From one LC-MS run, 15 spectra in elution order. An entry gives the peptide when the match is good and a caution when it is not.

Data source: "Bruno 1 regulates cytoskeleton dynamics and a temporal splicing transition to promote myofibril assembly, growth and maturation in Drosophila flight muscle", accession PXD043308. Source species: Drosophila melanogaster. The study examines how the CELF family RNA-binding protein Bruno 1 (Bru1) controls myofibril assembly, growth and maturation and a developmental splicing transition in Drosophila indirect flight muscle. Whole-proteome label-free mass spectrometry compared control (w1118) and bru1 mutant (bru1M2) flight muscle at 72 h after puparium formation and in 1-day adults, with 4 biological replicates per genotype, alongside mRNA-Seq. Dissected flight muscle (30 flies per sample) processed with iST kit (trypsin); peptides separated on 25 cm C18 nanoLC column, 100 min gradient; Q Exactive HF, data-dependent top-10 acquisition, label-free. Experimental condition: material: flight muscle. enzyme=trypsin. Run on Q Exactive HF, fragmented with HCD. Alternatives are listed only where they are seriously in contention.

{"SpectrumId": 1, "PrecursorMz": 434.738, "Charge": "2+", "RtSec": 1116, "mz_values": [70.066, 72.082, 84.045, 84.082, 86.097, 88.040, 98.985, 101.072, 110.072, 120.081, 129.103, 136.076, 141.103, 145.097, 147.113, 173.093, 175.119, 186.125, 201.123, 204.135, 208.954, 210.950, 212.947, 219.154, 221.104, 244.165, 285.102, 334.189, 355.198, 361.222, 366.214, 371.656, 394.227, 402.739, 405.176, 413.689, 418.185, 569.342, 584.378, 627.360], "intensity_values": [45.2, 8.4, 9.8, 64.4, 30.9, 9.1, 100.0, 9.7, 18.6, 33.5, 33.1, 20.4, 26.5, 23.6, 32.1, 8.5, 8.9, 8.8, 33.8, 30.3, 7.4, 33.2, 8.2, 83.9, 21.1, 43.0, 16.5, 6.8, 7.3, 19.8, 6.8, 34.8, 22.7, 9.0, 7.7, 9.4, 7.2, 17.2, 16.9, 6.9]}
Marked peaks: 147.113 (y1 +K); 244.165 (y2 +P); 584.378 (y5 +LVQ); 361.222 (y6 2+ +H); 285.102 (b2 +M(+15.99)H); 129.103 (y1-H2O); 355.198 (y3-NH3); 221.104 (b2-CH4SO); 334.189 (b3-CH4SO); 402.739 (p-CH4SO 2+); 70.066 (imm P); 72.082 (imm V); 84.045 (imm Q-NH3); 84.082 (imm K-NH3); 86.097 (imm L/I); 101.072 (imm Q); 110.072 (imm H)
First choice: M(+15.99)HLVQPK
Confidence in the match: 99%

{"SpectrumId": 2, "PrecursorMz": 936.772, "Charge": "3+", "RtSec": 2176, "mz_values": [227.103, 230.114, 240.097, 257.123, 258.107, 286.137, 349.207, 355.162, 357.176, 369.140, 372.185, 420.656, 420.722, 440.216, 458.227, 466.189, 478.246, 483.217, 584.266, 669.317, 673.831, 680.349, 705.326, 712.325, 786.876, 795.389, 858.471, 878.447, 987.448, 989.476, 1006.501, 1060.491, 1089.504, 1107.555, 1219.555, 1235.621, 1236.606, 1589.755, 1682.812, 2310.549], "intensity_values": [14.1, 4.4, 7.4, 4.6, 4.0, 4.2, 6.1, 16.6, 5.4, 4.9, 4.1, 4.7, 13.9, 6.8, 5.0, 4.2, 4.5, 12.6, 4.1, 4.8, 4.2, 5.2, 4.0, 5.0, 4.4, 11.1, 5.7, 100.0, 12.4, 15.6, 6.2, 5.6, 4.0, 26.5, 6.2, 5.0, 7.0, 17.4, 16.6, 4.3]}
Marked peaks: 349.207 (y3 +TTK); 478.246 (y4 +E); 680.349 (y6 +TT); 878.447 (y8 +PT); 1006.501 (y9 +Q); 1107.555 (y10 +T); 1235.621 (y11 +Q); 1589.755 (y14 +PEQ); 795.389 (y14 2+); 1219.555 (b11); 989.476 (y9-NH3); 673.831 (y12-NH3 2+); 786.876 (y14-NH3 2+); 286.137 (b3-H2O); 357.176 (b4-H2O); 458.227 (b5-H2O); 227.103 (int. PE); 230.114 (int. TQ); 240.097 (int. QE-H2O); 257.123 (int. QQ); 258.107 (int. QE); 355.162 (int. EQP); 483.217 (int. QEQP); 584.266 (int. PEQQT); 712.325 (int. PEQQTQ)
First choice: TTTATTQEQEQPEQQTQPTTTETTK
Confidence in the match: 90%

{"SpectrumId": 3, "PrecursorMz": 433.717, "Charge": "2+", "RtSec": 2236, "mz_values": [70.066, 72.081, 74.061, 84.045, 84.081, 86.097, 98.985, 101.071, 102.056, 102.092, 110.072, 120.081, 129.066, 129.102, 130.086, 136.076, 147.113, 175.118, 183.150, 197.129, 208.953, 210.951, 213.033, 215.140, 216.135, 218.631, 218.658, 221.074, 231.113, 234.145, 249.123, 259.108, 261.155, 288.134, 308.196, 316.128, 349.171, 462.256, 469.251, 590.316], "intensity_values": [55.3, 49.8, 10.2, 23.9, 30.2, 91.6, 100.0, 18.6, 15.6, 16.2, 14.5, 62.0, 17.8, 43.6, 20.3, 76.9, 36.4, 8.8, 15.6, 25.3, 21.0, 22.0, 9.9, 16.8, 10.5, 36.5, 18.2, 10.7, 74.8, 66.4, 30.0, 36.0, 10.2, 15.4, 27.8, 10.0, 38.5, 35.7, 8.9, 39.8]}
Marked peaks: 147.113 (y1 +K); 234.145 (y2 +S); 349.171 (y3 +D); 462.256 (y4 +I); 590.316 (y6 +GA); 129.102 (y1-H2O); 130.086 (y1-NH3); 216.135 (y2-H2O); 259.108 (b2-H2O); 316.128 (b3-H2O); 102.056 (a1); 249.123 (a2); 84.045 (imm E-H2O); 84.081 (imm K-NH3); 86.097 (imm L/I); 120.081 (imm F)
First choice: EFGAIDSK
Confidence in the match: 99%

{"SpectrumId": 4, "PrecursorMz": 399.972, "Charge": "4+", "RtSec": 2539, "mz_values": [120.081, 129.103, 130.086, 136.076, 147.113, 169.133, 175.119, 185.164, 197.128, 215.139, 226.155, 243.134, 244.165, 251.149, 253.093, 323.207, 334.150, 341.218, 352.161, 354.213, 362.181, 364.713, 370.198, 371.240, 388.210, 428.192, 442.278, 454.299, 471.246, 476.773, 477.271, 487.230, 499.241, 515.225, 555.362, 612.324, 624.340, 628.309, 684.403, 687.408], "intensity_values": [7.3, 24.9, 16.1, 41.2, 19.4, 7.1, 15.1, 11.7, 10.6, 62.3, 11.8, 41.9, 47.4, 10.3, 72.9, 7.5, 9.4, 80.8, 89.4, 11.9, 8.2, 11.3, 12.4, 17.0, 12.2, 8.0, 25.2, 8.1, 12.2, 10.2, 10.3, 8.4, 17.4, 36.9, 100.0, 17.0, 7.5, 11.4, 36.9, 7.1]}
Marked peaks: 147.113 (y1 +K); 244.165 (y2 +P); 341.218 (y3 +P); 454.299 (y4 +L); 364.713 (y6 2+ +HH); 253.093 (b2 +DH); 352.161 (b3 +V); 515.225 (b4 +Y); 628.309 (b5 +L); 129.103 (y1-H2O); 130.086 (y1-NH3); 226.155 (y2-H2O); 323.207 (y3-H2O); 476.773 (y8-NH3 2+); 334.150 (b3-H2O); 487.230 (a4); 251.149 (int. LH); 388.210 (int. LHH); 136.076 (imm Y); 477.271 (y8-NH3 2+ 13C)
First choice: DHVYLQLHHLPPK
Confidence in the match: 99%

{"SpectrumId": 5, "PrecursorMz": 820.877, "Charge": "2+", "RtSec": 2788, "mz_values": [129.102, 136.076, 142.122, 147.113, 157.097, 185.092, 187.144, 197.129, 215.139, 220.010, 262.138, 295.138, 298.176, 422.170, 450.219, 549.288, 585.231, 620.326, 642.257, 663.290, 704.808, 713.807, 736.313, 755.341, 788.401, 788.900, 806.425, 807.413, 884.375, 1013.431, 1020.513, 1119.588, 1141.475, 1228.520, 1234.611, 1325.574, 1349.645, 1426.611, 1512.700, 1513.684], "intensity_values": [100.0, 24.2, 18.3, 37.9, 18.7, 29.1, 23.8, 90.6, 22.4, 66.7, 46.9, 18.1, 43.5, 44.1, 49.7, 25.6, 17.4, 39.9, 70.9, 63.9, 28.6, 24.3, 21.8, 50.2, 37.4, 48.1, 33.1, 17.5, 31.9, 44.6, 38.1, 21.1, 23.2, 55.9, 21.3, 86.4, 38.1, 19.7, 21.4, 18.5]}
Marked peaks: 147.113 (y1 +K); 262.138 (y2 +D); 422.170 (y3 +C(+57.02)); 585.231 (y4 +Y); 642.257 (y5 +G); 755.341 (y6 +L); 884.375 (y7 +E); 1013.431 (y8 +E); 1141.475 (y9 +Q); 1228.520 (y10 +S); 1325.574 (y11 +P); 663.290 (y11 2+); 1426.611 (y12 +T); 713.807 (y12 2+); 215.139 (b2 +IT); 129.102 (y1-H2O); 704.808 (y12-H2O 2+); 197.129 (b2-H2O); 298.176 (b3-H2O); 187.144 (a2); 157.097 (int. PS-CO); 185.092 (int. PS); 136.076 (imm Y)
First choice: ITTPSQEELGYC(+57.02)DK
Confidence in the match: 99%
Likely also present: KYDDVDVSVAVSTDK, 2+, precursor 820.91. Ions: 450.219 (y4); 549.288 (y5); 620.326 (y6); 736.313 (b6); 806.425 (y8); 1020.513 (y10); 1119.588 (y11); 1234.611 (y12); 1349.645 (y13); 1512.700 (y14)

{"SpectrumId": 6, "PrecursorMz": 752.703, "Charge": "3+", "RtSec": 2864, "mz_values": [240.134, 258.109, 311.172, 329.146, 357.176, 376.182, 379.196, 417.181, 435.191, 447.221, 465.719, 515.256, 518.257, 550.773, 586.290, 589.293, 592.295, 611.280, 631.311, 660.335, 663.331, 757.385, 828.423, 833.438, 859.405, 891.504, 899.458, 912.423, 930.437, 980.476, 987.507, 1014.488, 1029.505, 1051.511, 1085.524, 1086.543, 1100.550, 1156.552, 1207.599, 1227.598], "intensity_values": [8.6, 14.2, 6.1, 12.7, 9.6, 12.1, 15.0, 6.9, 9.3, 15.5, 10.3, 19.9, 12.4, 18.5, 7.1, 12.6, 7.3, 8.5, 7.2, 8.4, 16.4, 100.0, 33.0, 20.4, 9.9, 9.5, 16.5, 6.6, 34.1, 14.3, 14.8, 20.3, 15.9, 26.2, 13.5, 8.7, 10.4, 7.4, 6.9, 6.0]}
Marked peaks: 376.182 (y4); 447.221 (y5 +A); 518.257 (y6 +A); 589.293 (y7 +A); 660.335 (y8 +A); 757.385 (y9 +P); 379.196 (y9 2+); 828.423 (y10 +A); 899.458 (y11 +A); 1014.488 (y12 +D); 1085.524 (y13 +A); 1156.552 (y14 +A); 1227.598 (y15 +A); 435.191 (b4); 631.311 (b6 +PV); 859.405 (b10); 930.437 (b11 +A); 1029.505 (b12 +V); 1100.550 (b13 +A); 417.181 (b4-H2O); 912.423 (b11-H2O); 240.134 (int. AAP); 258.109 (int. AAD); 311.172 (int. PVGG); 329.146 (int. AAAD)
First choice: LSSM(+15.99)PVGGGGAVAAADAAPAAAAGGDK
Confidence in the match: 99%

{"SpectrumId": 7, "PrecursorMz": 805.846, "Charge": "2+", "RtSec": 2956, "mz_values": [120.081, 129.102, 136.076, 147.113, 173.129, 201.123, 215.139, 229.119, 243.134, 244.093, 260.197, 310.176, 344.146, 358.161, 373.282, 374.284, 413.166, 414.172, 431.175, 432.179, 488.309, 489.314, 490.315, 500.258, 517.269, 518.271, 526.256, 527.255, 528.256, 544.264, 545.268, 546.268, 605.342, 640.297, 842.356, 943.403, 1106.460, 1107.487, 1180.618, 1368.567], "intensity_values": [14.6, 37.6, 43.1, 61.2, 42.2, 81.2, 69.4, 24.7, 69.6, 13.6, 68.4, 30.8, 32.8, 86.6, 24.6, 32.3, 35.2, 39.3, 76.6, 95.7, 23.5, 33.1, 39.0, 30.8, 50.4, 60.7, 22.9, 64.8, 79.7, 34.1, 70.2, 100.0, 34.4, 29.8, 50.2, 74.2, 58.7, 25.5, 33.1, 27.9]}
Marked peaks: 147.113 (y1 +K); 310.176 (y2 +Y); 640.297 (y5 +QSD); 842.356 (y7 +SD); 943.403 (y8 +T); 1106.460 (y9 +Y); 1368.567 (y11 +DF); 243.134 (b2 +LE); 358.161 (b3 +D); 129.102 (y1-H2O); 413.166 (y7-NH3 2+); 215.139 (a2); 120.081 (imm F); 136.076 (imm Y)
First choice: LEDFYTSDQSDYK
Confidence in the match: 99%

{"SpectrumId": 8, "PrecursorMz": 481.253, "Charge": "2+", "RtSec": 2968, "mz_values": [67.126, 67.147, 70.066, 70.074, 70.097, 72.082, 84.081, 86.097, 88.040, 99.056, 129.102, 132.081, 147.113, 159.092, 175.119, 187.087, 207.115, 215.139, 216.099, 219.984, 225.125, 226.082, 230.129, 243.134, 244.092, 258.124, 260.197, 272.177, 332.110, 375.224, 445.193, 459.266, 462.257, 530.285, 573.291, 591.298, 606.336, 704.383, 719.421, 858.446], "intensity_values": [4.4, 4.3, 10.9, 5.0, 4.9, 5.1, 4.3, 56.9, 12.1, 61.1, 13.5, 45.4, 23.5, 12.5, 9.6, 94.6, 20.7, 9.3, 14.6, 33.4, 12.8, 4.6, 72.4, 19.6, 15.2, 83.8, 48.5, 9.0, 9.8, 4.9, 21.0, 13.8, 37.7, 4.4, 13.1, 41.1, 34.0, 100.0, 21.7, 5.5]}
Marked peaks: 147.113 (y1 +K); 260.197 (y2 +L); 375.224 (y3 +D); 462.257 (y4 +S); 591.298 (y5 +E); 704.383 (y6 +I); 258.124 (b2 +AW); 129.102 (y1-H2O); 573.291 (y5-H2O); 230.129 (a2); 215.139 (int. IE-CO); 225.125 (int. IE-H2O); 243.134 (int. IE); 332.110 (int. ESD); 445.193 (int. IESD); 84.081 (imm K-NH3); 86.097 (imm L/I); 88.040 (imm D); 159.092 (imm W)
First choice: AWIESDLK
Confidence in the match: 99%

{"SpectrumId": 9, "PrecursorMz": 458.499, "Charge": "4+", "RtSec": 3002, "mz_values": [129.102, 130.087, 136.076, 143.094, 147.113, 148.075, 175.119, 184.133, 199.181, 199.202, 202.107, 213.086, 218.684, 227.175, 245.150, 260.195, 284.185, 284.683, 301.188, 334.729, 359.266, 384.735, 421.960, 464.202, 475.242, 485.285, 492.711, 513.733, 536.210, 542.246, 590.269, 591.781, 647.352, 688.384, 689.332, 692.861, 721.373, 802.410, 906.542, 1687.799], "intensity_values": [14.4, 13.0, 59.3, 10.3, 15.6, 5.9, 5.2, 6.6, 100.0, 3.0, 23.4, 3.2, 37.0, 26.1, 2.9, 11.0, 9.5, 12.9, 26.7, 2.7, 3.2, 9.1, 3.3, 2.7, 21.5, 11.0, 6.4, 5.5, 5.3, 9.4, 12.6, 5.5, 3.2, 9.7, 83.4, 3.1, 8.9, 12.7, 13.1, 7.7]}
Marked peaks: 147.113 (y1 +K); 260.195 (y2 +I); 359.266 (y3 +V); 906.542 (y8); 692.861 (y12 2+); 721.373 (y13 2+ +G); 227.175 (b2 +LL); 129.102 (y1-H2O); 130.087 (y1-NH3); 199.181 (a2); 213.086 (int. PD); 647.352 (int. PDHVVV); 136.076 (imm Y)
First choice: LLYGPDEHPDHVVVIK
Confidence in the match: 90%

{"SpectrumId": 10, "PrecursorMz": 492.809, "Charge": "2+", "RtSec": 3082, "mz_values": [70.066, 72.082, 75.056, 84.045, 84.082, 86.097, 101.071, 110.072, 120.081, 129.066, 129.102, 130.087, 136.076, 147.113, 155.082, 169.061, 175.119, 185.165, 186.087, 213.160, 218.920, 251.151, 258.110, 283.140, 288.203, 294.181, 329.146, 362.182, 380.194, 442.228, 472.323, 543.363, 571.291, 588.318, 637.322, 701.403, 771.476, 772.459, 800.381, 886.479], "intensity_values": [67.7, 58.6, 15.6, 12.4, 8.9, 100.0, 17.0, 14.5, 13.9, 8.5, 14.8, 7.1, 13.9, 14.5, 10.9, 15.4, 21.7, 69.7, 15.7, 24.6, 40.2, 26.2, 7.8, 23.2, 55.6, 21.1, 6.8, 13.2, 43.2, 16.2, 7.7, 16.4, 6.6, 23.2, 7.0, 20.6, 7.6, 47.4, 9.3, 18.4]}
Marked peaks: 147.113 (y1 +K); 772.459 (y7); 213.160 (b2 +LV); 129.102 (y1-H2O); 130.087 (y1-NH3); 185.165 (a2); 72.082 (imm V); 84.045 (imm E-H2O); 84.082 (imm K-NH3); 86.097 (imm L/I); 101.071 (imm Q)
First choice: LVAIQELAK
Confidence in the match: 70%
Alternatives: IVAALLEGAK (confidence 20%)
More than one sequence is compatible with the scan.
Likely also present: VNDIALAIR, 2+, precursor 492.80. Ions: 175.119 (y1); 288.203 (y2); 329.146 (b3); 442.228 (b4); 472.323 (y4); 543.363 (y5); 771.476 (y7)

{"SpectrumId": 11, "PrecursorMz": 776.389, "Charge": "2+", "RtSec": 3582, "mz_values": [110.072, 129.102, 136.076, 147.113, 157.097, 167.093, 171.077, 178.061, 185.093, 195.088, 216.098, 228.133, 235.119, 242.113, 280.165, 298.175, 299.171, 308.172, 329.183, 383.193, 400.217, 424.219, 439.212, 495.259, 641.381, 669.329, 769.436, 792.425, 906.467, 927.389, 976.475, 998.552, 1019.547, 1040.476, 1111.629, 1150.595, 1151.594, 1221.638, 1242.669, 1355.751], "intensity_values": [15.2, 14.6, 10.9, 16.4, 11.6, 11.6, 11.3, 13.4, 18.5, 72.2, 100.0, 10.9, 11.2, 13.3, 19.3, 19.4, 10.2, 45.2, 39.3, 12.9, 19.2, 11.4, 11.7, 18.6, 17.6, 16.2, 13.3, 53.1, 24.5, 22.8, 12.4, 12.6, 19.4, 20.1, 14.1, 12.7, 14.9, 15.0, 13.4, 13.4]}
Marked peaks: 147.113 (y1 +K); 927.389 (y7); 1040.476 (y8 +L); 669.329 (y11 2+ +PSI); 129.102 (y1-H2O); 976.475 (y8-CH4SO)
First choice: ITPSILNFEQM(+15.99)DK
Confidence in the match: 90%

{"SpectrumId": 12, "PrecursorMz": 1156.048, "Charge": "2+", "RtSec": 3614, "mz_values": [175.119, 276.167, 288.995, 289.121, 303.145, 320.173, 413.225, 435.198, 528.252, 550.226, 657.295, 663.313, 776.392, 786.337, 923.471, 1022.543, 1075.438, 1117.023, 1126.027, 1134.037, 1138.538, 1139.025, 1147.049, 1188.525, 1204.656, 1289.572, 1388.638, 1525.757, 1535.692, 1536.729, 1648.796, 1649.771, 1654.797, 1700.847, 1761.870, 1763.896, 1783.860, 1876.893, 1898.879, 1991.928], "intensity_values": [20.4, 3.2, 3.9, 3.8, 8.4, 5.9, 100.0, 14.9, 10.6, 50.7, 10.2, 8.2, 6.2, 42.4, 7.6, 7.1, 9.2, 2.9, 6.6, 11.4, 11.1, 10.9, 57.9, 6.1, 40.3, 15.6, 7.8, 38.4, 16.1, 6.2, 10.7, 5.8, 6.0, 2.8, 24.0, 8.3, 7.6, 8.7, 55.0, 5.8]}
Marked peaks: 175.119 (y1 +R); 276.167 (y2 +T); 413.225 (y3 +H); 528.252 (y4 +D); 657.295 (y5 +E); 786.337 (y6 +E); 1075.438 (y9 +SSD); 1188.525 (y10 +I); 1289.572 (y11 +T); 1388.638 (y12 +V); 1535.692 (y13 +F); 1648.796 (y14 +L); 1761.870 (y15 +I); 1876.893 (y16 +D); 1991.928 (y17 +D); 320.173 (b2 +YR); 435.198 (b3 +D); 550.226 (b4 +D); 663.313 (b5 +I); 776.392 (b6 +L); 923.471 (b7 +F); 1022.543 (b8 +V); 1525.757 (b13); 1654.797 (b14 +E); 1783.860 (b15 +E); 1898.879 (b16 +D); 303.145 (b2-NH3); 1147.049 (p-H2O 2+)
First choice: YRDDILFVTISSDEEDHTR
Confidence in the match: 99%

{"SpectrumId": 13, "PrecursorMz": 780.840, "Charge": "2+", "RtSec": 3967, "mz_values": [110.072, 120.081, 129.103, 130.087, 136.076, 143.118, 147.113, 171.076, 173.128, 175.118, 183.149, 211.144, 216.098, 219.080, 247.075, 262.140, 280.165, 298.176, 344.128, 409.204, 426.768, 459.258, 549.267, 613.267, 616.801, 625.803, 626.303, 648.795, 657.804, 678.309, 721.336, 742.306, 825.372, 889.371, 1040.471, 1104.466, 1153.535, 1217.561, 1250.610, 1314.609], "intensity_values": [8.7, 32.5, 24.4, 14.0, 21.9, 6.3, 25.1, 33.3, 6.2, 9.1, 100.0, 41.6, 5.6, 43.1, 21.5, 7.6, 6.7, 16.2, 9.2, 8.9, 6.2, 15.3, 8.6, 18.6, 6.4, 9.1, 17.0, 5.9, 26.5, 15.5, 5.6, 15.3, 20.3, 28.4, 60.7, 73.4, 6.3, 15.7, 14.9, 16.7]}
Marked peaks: 147.113 (y1 +K); 262.140 (y2 +D); 409.204 (y3 +F); 613.267 (y5 +GM(+15.99)); 742.306 (y6 +E); 889.371 (y7 +F); 1104.466 (y9 +SQ); 1217.561 (y10 +L); 1314.609 (y11 +P); 657.804 (y11 2+); 247.075 (b2 +DM); 344.128 (b3 +P); 129.103 (y1-H2O); 130.087 (y1-NH3); 549.267 (y5-CH4SO); 678.309 (y6-CH4SO); 1040.471 (y9-CH4SO); 1250.610 (y11-CH4SO); 625.803 (y11-CH4SO 2+); 648.795 (y11-H2O 2+); 219.080 (a2); 183.149 (int. PL-CO); 211.144 (int. PL); 216.098 (int. SQ); 280.165 (int. PLS-H2O); 298.176 (int. PLS); 120.081 (imm F)
First choice: DMPLSQFEGM(+15.99)FDK
Confidence in the match: 99%

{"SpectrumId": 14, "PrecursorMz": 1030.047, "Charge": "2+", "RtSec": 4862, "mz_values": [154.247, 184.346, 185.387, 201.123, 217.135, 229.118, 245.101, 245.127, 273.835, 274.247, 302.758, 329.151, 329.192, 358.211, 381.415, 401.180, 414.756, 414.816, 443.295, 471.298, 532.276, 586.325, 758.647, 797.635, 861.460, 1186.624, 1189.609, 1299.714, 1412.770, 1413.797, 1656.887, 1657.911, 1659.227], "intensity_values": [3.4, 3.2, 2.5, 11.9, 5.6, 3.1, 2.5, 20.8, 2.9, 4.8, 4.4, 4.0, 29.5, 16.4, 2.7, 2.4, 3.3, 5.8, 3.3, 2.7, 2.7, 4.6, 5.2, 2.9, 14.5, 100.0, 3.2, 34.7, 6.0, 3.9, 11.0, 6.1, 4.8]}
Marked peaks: 329.192 (y3 +PGR); 861.460 (y8); 1186.624 (y11 +PID); 1299.714 (y12 +L); 1412.770 (y13 +I); 1656.887 (y15 +PF); 229.118 (b2 +DI); 201.123 (a2); 217.135 (int. PF-CO); 245.127 (int. PF); 358.211 (int. PFI); 471.298 (int. PFIL)
First choice: DISSPFILPIDNAFTVPGR
Confidence in the match: 90%

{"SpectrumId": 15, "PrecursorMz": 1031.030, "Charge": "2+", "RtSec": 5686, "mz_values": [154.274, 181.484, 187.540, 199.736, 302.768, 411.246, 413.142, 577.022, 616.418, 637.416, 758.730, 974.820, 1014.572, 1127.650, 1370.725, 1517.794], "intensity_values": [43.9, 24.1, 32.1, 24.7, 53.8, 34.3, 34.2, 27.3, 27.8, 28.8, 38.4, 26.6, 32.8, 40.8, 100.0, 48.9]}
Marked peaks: 411.246 (y3 +HVR); 637.416 (y5 +LI); 1014.572 (y8 +FTE); 1127.650 (y9 +L); 1370.725 (y11 +NE); 1517.794 (y12 +F); 413.142 (b3-H2O)
First choice: EWDLFNELFTELIHVR
Confidence in the match: 90%